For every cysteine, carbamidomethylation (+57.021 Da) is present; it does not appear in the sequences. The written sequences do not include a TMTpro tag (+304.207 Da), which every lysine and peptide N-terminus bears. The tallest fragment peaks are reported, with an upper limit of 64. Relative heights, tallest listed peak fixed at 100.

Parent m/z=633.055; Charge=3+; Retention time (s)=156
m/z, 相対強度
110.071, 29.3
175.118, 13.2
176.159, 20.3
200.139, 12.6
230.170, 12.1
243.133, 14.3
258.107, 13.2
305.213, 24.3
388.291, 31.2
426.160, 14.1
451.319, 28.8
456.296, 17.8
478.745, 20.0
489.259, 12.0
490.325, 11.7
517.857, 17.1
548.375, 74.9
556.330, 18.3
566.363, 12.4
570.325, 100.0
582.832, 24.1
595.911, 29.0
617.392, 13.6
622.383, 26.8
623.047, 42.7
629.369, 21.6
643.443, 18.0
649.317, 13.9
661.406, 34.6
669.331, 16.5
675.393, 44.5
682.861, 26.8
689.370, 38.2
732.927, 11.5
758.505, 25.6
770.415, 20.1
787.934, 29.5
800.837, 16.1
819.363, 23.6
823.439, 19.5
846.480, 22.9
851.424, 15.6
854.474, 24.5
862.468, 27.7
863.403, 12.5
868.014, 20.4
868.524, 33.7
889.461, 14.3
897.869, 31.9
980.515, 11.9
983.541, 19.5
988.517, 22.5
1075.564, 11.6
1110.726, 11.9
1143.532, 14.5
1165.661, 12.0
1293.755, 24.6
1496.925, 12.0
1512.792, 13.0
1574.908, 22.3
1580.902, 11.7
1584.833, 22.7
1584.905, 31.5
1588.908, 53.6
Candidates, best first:
#1 GCQGKPLPK (confidence 90%)
Formula: C66[13C]21H148N16[15N]6O21S | Bonds covered: 4 of 8 | Source protein: Mast/stem cell growth factor receptor Kit (KIT, P10721) | Residues: 150-158 | Organism: Homo sapiens | Residues the ladder does not order: G1-G4, P6-L7
Assigned peaks:
* 305.213 = tag ion
* 451.319 = y1
* 548.375 = y2
* 570.325 = b5^2+
* 595.911 = y5^2+
* 643.443 = y3-H2O
* 675.393 = b7^2+
* 758.505 = y4

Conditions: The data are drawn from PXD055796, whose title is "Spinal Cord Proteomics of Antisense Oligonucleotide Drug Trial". The analysed material came from Homo sapiens. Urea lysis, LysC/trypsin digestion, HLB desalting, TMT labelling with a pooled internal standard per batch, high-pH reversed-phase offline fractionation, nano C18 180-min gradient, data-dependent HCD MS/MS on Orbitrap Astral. Sample conditions: run type: fraction series; material: spinal cord tissue; extract: high-pH reversed-phase peptide fraction; fraction: 25. The proteins were cleaved with trypsin. The measurements used Orbitrap Astral as the mass spectrometer and HCD for fragmentation.